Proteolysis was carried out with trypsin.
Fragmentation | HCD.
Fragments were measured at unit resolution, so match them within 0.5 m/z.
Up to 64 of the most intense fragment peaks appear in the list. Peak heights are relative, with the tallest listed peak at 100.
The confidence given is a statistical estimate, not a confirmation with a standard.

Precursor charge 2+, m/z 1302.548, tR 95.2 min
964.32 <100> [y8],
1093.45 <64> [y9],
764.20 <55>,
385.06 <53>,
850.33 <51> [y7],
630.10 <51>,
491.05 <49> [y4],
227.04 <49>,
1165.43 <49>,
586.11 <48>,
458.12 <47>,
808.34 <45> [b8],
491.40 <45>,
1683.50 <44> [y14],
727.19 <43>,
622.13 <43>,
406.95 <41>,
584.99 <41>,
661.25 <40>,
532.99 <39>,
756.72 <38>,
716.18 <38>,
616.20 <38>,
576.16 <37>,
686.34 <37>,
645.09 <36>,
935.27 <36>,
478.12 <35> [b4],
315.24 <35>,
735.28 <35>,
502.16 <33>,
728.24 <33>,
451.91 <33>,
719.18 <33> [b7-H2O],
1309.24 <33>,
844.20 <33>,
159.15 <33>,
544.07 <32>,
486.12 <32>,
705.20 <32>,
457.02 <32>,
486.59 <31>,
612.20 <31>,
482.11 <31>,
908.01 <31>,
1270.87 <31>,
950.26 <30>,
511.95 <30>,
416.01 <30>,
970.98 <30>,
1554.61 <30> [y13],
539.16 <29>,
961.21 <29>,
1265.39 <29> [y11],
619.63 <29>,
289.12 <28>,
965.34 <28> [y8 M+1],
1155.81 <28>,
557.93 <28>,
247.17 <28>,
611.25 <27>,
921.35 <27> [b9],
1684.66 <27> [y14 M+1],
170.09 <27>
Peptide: WSGFSDGAIEC(cam)ETAENTEEC(cam)IAK
Conf.: strong
Lower-ranked matches: none found
Backbone bonds with an ion: 9 of 22
Precursor neutral mass: 2603.081 Da